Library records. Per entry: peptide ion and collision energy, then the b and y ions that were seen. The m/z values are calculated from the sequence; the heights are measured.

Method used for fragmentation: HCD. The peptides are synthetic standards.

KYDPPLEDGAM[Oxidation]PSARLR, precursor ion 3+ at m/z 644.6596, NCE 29
763.393 : 100 "y14++"
407.193 : 35 "b3"
487.764 : 13 "y9++"
714.867 : 12 "y13++"
820.907 : 9 "y15++"
902.438 : 7 "y16++"
292.166 : 6 "b2"
175.119 : 3 "y1"
545.277 : 3 "y10++"
699.426 : 2 "y6"
974.520 : 2 "y9"
609.798 : 2 "y11++"
666.340 : 2 "y12++"
958.452 : 2 "b8"
350.217 : 2 "y6++"
714.382 : 1 "b6"
504.245 : 1 "b4"
288.203 : 1 "y2"
601.298 : 1 "b5"
1086.510 : 1 "b10"
508.240 : 1 "b9++"
423.734 : 1 "y7++"

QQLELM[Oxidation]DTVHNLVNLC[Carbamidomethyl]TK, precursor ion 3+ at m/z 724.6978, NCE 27
837.421 : 100 "y14++"
901.942 : 68 "y15++"
780.879 : 67 "y13++"
958.484 : 65 "y16++"
707.361 : 35 "y12++"
549.790 : 25 "y9++"
257.124 : 21 "b2"
635.318 : 20 "y5"
734.387 : 18 "y6"
1098.572 : 16 "y9"
649.848 : 15 "y11++"
961.514 : 15 "y8"
408.191 : 13 "y3"
847.471 : 10 "y7"
248.160 : 9 "y2"
370.208 : 5 "b3"
1022.514 : 5 "y17++"
599.324 : 5 "y10++"
147.113 : 4 "y1"
521.275 : 4 "y4"
1413.715 : 3 "y12"
499.251 : 2 "b4"

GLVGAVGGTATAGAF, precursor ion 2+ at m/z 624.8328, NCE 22
166.086 : 100 "y1"
497.308 : 32 "b6"
1083.579 : 30 "b14"
398.240 : 27 "b5"
1012.542 : 26 "b13"
237.123 : 25 "y2"
752.357 : 24 "y9"
270.181 : 14 "b3"
851.426 : 13 "y10"
294.145 : 12 "y3"
979.484 : 12 "y12"
466.230 : 9 "y5"
365.182 : 9 "y4"
171.113 : 9 "b2"
884.484 : 8 "b11"
955.521 : 8 "b12"
554.330 : 7 "b7"
327.203 : 7 "b4"
783.436 : 6 "b10"
537.267 : 4 "y6"
695.336 : 3 "y8"
712.399 : 3 "b9"
611.351 : 3 "b8"
638.314 : 2 "y7"

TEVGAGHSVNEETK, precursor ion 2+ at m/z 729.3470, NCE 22
614.302 : 100 "y12++"
564.768 : 38 "y11++"
248.160 : 24 "y2"
1000.469 : 23 "y9"
231.098 : 21 "b2"
1210.533 : 21 "b12"
806.389 : 19 "y7"
1128.528 : 19 "y11"
943.448 : 12 "y8"
652.305 : 12 "b7"
620.289 : 8 "y5"
1227.596 : 8 "y12"
1081.491 : 7 "b11"
458.225 : 7 "b5"
719.357 : 6 "y6"
1311.581 : 6 "b13"
1071.506 : 6 "y10"
330.166 : 6 "b3"
678.823 : 6 "y13++"
147.113 : 6 "y1"
377.203 : 6 "y3"
838.405 : 5 "b9"
536.257 : 5 "y10++"
739.337 : 5 "b8"
387.187 : 4 "b4"
515.246 : 4 "b6"
605.770 : 4 "b12++"
656.294 : 3 "b13++"
506.246 : 3 "y4"
952.448 : 2 "b10"
500.738 : 2 "y9++"
472.228 : 2 "y8++"

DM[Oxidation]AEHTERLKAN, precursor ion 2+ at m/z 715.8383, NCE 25
614.293 : 100 "b10++"
649.812 : 90 "b11++"
658.325 : 77 "y11++"
584.807 : 18 "y10++"
133.061 : 18 "y1"
263.070 : 16 "b2"
831.468 : 15 "y7"
968.527 : 13 "y8"
463.149 : 11 "b4"
484.767 : 11 "y8++"
332.193 : 9 "y3"
549.289 : 7 "y9++"

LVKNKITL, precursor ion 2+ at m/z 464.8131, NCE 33
716.466 : 100 "y6"
233.150 : 66 "y2"
358.737 : 51 "y6++"
408.271 : 45 "y7++"
588.372 : 30 "y5"
213.160 : 30 "b2"
583.393 : 26 "b5"
132.102 : 20 "y1"
696.477 : 17 "b6"
815.535 : 16 "y7"
474.329 : 15 "y4"
399.266 : 12 "b7++"
455.298 : 12 "b4"
797.524 : 7 "b7"
348.742 : 6 "b6++"
341.255 : 2 "b3"
346.234 : 2 "y3"
292.200 : 1 "b5++"

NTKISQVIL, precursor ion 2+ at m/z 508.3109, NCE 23
771.436 : 100 "b7"
245.186 : 37 "y2"
386.222 : 37 "b7++"
672.367 : 20 "b6"
442.764 : 18 "b8++"
800.524 : 17 "y7"
132.102 : 15 "y1"
884.520 : 14 "b8"
216.098 : 13 "b2"
457.277 : 8 "b4"
672.429 : 7 "y6"
336.687 : 6 "b6++"
344.193 : 4 "b3"
344.254 : 4 "y3"
544.309 : 3 "b5"
559.345 : 2 "y5"
901.572 : 2 "y8"
472.313 : 2 "y4"
451.289 : 1 "y8++"

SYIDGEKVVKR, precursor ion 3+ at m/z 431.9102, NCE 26
522.314 : 100 "y9++"
465.772 : 31 "y8++"
408.259 : 12 "y7++"
251.103 : 11 "b2"
603.846 : 9 "y10++"
501.351 : 3 "y4"
175.119 : 2 "y1"
402.282 : 2 "y3"
629.446 : 2 "y5"
815.510 : 1 "y7"
315.227 : 1 "y5++"
930.537 : 1 "y8"
303.214 : 1 "y2"
364.187 : 1 "b3"
251.179 : 1 "y4++"
379.748 : 1 "y6++"
479.214 : 1 "b4"
758.488 : 1 "y6"

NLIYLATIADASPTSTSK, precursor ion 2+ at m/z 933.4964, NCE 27
964.458 : 100 "y10"
1249.627 : 49 "y13"
1178.590 : 48 "y12"
341.218 : 47 "b3"
893.421 : 41 "y9"
228.134 : 40 "b2"
620.325 : 36 "y6"
1525.774 : 32 "y15"
1077.542 : 32 "y11"
504.282 : 29 "b4"
1362.711 : 21 "y14"
707.357 : 18 "y7"
778.394 : 16 "y8"
617.366 : 16 "b5"
688.403 : 12 "b6"
789.451 : 10 "b7"
147.113 : 9 "y1"
819.933 : 8 "y16++"
1638.859 : 6 "y16"
973.572 : 5 "b9"

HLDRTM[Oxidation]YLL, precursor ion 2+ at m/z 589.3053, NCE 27
523.758 : 100 "b8++"
467.216 : 85 "b7++"
927.460 : 33 "y7"
1040.544 : 33 "y8"
251.150 : 24 "b2"
933.425 : 18 "b7"
385.684 : 18 "b6++"
245.186 : 12 "y2"
132.102 : 8 "y1"
770.361 : 7 "b6"
1046.509 : 6 "b8"

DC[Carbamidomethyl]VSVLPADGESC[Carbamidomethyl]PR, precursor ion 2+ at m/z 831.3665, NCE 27
988.415 : 100 "y9"
1101.499 : 32 "y10"
276.065 : 16 "b2"
375.133 : 12 "b3"
1287.600 : 10 "y12"
705.298 : 9 "y6"
462.165 : 8 "b4"
674.318 : 6 "b6"
1200.568 : 5 "y11"
561.234 : 5 "b5"
820.325 : 4 "y7"
494.711 : 4 "y9++"
551.253 : 3 "y10++"
519.234 : 2 "y4"
891.362 : 2 "y8"
272.172 : 2 "y2"
175.119 : 1 "y1"
1386.668 : 1 "y13"
432.202 : 1 "y3"
648.277 : 1 "y5"